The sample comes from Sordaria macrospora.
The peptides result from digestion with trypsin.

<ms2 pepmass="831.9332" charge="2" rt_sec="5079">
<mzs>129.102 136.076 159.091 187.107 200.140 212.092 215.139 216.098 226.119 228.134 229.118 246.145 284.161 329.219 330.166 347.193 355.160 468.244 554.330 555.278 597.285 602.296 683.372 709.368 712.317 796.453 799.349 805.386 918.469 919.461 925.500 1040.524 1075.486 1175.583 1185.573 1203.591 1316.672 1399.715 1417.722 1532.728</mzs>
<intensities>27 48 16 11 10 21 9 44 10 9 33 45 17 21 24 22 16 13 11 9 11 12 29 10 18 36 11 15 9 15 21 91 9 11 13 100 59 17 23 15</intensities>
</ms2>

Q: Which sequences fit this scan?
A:
* KLSPQEIEDYLTNL - 0.99

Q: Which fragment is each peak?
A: 136.076 immonium Y; 215.139 int LT; 216.098 int TN; 226.119 int PQ; 228.134 y2-18; 229.118 y2-17; 246.145 y2; 329.219 b3; 330.166 y3-17; 347.193 y3; 355.160 int PQE; 468.244 int PQEI; 554.330 b5; 597.285 int PQEIE; 602.296 b10^2; 683.372 b6; 709.368 b12^2; 712.317 int PQEIED; 796.453 b7; 925.500 b8; 1040.524 b9; 1185.573 b10-18; 1203.591 b10; 1316.672 b11; 1399.715 b12-18; 1417.722 b12

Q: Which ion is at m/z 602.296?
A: The identity of the m/z 602.296 peak is b10^2: the first 10 residues (KLSPQEIEDY), charge 2+.

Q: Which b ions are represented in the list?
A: b3, b5, b6, b7, b8, b9, b10, b11 and b12.

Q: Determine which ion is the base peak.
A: The m/z 1203.591 peak is b10, meaning the first 10 residues (KLSPQEIEDY), charge 1+.